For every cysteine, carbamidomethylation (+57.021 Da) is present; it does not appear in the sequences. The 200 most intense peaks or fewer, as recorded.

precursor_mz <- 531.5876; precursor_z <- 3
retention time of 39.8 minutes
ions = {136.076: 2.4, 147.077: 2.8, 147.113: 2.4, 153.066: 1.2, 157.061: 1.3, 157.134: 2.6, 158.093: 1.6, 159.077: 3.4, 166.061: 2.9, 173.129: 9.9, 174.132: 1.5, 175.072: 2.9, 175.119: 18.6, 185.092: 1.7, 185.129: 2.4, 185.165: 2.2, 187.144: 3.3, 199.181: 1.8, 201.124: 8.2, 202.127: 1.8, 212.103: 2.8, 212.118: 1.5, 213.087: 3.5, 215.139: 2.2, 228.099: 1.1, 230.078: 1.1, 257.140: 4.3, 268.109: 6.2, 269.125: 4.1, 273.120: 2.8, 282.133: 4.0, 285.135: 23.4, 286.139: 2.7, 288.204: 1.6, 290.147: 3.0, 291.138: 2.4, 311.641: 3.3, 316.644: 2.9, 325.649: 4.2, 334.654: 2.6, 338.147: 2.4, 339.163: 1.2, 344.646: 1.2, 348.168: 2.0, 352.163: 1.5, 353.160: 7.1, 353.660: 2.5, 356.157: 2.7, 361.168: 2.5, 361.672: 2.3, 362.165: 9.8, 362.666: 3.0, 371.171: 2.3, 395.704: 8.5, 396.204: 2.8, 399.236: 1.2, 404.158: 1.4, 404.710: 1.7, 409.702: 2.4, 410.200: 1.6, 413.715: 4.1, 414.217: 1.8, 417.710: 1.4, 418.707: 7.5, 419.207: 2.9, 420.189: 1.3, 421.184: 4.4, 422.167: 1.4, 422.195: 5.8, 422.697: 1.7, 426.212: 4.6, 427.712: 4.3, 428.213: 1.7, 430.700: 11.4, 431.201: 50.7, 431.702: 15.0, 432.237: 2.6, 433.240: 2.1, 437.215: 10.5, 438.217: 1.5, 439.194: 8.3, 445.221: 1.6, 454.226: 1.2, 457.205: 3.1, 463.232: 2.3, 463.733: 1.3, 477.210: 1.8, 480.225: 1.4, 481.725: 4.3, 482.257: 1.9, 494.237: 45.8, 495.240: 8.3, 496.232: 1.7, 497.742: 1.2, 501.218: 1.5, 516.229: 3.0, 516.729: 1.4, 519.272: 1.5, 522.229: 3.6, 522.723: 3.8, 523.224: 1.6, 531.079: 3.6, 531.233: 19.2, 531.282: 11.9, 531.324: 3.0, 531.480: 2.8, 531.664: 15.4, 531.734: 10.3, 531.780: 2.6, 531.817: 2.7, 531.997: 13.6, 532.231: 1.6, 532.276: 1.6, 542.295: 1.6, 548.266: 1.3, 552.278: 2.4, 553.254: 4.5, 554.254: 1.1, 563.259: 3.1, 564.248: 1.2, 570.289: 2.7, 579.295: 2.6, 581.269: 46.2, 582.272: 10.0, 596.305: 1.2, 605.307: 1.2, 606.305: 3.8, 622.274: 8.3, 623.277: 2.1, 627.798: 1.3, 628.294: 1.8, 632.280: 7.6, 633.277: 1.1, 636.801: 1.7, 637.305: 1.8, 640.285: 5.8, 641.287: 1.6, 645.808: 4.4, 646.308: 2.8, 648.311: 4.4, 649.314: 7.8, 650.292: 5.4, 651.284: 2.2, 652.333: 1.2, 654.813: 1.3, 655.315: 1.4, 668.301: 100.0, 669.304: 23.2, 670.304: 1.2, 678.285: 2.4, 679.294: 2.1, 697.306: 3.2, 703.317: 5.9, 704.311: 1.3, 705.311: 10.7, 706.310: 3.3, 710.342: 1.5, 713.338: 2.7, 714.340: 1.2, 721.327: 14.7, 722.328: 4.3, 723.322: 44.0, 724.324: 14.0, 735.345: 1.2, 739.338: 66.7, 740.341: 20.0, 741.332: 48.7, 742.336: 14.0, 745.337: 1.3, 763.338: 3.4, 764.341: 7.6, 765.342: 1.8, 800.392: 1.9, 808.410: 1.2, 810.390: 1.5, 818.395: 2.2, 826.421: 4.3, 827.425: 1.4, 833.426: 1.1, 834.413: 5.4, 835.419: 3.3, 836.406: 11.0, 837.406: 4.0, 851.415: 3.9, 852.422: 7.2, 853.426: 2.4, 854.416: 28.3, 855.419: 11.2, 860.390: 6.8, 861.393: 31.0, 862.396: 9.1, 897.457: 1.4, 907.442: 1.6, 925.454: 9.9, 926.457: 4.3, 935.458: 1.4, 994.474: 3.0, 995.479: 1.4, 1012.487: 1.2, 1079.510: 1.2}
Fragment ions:
y1 +R	175.119
y2 +D	290.147
y3 +F	437.215
y4 +G	494.237
y5 +S	581.269
y5++	291.138
y6 +S	668.301
y6++	334.654
y7 +A	739.338
y8 +L	852.422
y13++	654.813
b2 +FH	285.135
b4 +PN	496.232
b5 +G	553.254
b6 +S	640.285
b7 +T	741.332
b7++	371.171
b8 +L	854.416
b8++	427.712
b9 +A	925.454
b9++	463.232
b10 +S	1012.487
y1-NH3	158.093
y2-NH3	273.120
y3-H2O	419.207
y3-NH3	420.189
y4-NH3	477.210
y5-H2O	563.259
y5-NH3	564.248
y5-H2O++	282.133
y6-H2O	650.292
y6-H2O++	325.649
y7-H2O	721.327
y7-H2O++	361.168
y8-H2O	834.413
y8-H2O++	417.710
y9-H2O	935.458
y11-H2O	1079.510
y13-H2O++	645.808
b6-H2O	622.274
b6-H2O++	311.641
b7-H2O	723.322
b7-H2O++	362.165
b8-H2O	836.406
b8-H2O++	418.707
b9-H2O	907.442
b9-H2O++	454.226
b10-H2O	994.474
b10-H2O++	497.742
a2	257.140
a7	713.338
a8	826.421
a9	897.457
SS-CO internal	147.077
SS-H2O internal	157.061
LA-CO internal	157.134
AS internal	159.077
SS internal	175.072
LA internal	185.129
TL-CO internal	187.144
PN internal	212.103
TL internal	215.139
PNG internal	269.125
PNGS internal	356.157
PNGST internal	457.205
PNGSTL internal	570.289
b2 isotope	286.139
y7-H2O++ isotope	361.672
b7-H2O++ isotope	362.666
b8++ isotope	428.213
y3 isotope	438.217
b9++ isotope	463.733
y4 isotope	495.240
b5 isotope	554.254
y5 isotope	582.272
b6-H2O isotope	623.277
b6 isotope	641.287
y13-H2O++ isotope	646.308
y13++ isotope	655.315
y6 isotope	669.304
y6 2nd isotope	670.304
a7 isotope	714.340
y7-H2O isotope	722.328
b7-H2O isotope	724.324
y7 isotope	740.341
b7 isotope	742.336
a8 isotope	827.425
y8-H2O isotope	835.419
b8-H2O isotope	837.406
y8 isotope	853.426
b8 isotope	855.419
b9 isotope	926.457
b10-H2O isotope	995.479
Top candidate: FHPNGSTLASSGFDR (0.99)
Theoretical neutral mass: 1591.7379 Da; Precursor mass error: +1.9 ppm; Share of listed intensity explained: 63%; Backbone bonds with an ion: 12 of 14; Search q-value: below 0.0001; Source protein: U5 small nuclear ribonucleoprotein 40 kDa protein (Snrnp40, A0A8C2LIM2); Protein's organism: Cricetulus griseus; Observed mass: 1591.741 Da
Likely also present: VTPDTDWAR [z=2] - b2 201.124, y3 432.237, y5 648.311, y6 763.338, y7 860.390

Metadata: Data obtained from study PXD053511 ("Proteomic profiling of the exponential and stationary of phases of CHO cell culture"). Derived from Cricetulus griseus. Recorded for this sample: strain: CHO-K1GS (non-antibody producing); material: cell pellet; medium: CD FortiCHO with 4 mM L-glutamine; treatment: cycloheximide before harvest; dose: 100 µg/ml for 5 min; time: 96 h (exponential phase). Proteins were proteolysed with trypsin. Setup: Orbitrap Eclipse, HCD.